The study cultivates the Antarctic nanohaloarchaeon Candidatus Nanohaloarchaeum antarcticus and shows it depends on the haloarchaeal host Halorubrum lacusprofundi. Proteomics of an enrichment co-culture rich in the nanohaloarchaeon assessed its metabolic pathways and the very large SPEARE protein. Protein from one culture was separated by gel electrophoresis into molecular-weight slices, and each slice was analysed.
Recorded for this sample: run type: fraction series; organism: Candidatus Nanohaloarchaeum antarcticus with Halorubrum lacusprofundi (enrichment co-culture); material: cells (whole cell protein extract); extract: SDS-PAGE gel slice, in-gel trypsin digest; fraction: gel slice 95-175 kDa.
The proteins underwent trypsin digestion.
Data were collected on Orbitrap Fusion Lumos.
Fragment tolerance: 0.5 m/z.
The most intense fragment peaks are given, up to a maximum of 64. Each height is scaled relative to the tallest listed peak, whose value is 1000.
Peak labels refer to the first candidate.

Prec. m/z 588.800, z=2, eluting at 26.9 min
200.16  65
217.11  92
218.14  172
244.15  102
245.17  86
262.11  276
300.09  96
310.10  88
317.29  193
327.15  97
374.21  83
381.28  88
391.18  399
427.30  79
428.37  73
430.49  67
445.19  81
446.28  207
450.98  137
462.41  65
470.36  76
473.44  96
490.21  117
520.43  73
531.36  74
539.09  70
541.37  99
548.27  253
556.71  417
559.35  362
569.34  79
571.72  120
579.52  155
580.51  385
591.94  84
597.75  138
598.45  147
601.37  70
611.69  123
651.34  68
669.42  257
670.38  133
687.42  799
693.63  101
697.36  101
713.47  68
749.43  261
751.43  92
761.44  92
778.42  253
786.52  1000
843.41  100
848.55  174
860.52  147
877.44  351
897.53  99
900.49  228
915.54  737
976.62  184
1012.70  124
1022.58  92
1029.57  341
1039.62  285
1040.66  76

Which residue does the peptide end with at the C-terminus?
Lysine [K].

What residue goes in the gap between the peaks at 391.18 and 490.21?
The two peaks differ by 99.03; this matches valine (V), residue mass 99.07.

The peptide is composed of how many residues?
Number of residues: 10.

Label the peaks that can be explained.
y2 (218.14) | y3 (317.29) | y4 (446.28) | y5 (559.35) | y6 (687.42) | y7 (786.52) | y8 (915.54) | y9 (1029.57) | b2 (262.11) | b3 (391.18) | b4 (490.21) | b7 (860.52) | y2-H2O (200.16) | y5-H2O (541.37) | y6-H2O (669.42) | y8-H2O (897.53) | b2-H2O (244.15) | b3-NH3 (374.21) | b5-NH3 (601.37) | b6-H2O (713.47) | b7-NH3 (843.41)

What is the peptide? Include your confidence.
1. M(+15.99)NEVQLEVAK (prob. 0.99)

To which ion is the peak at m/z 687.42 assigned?
That peak, m/z 687.42, is y6: the last 6 residues (QLEVAK), charge 1+.

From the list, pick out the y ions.
y2, y3, y4, y5, y6, y7, y8 and y9.

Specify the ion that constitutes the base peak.
m/z 786.52 corresponds to y7, i.e. the last 7 residues (VQLEVAK), charge 1+.